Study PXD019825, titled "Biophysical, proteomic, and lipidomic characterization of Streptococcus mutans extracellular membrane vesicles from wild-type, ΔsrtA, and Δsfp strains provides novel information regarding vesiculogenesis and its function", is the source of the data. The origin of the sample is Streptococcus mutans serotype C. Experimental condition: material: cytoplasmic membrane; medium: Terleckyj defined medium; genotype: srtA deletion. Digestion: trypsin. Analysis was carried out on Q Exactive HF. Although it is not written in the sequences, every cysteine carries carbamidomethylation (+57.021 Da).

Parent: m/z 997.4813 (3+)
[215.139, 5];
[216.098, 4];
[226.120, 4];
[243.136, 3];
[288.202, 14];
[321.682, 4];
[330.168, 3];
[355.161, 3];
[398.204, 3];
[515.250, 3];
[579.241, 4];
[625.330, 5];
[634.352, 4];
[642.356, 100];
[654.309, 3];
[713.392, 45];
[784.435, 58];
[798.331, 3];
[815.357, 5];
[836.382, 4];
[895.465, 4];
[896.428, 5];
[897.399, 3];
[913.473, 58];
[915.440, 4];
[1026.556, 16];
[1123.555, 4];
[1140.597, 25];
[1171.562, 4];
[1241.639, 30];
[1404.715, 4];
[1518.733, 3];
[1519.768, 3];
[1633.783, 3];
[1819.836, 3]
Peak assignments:
ion	m/z
y2 +IR	288.202
y5 +PQE	642.356
y5(2+)	321.682
y6 +A	713.392
y7 +A	784.435
y8 +E	913.473
y9 +L	1026.556
y10 +N	1140.597
y11 +T	1241.639
y12 +Y	1404.715
y13 +N	1518.733
y14 +D	1633.783
b2 +IT	215.139
b3 +D	330.168
b5 +AN	515.250
b8 +GNE	815.357
b12	1171.562
y5-17	625.330
y8-18	895.465
b8-17	798.331
b9-17	897.399
int. TN	216.098
int. PQ	226.120
int. LE	243.136
int. PQE	355.161
Possible sequences:
1) ITDANGNEVTGVSVDNYTNLEAAPQEIR (firm)
Chemical formula: C125H200N36O49
Calculated mass: 2989.4265 Da
Bond coverage: 16 of 27
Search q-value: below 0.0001
Order not shown by the fragments: I1-T2, A4-N5, G6-E8, V9-V12, S13-V14, P24-E26, I27-R28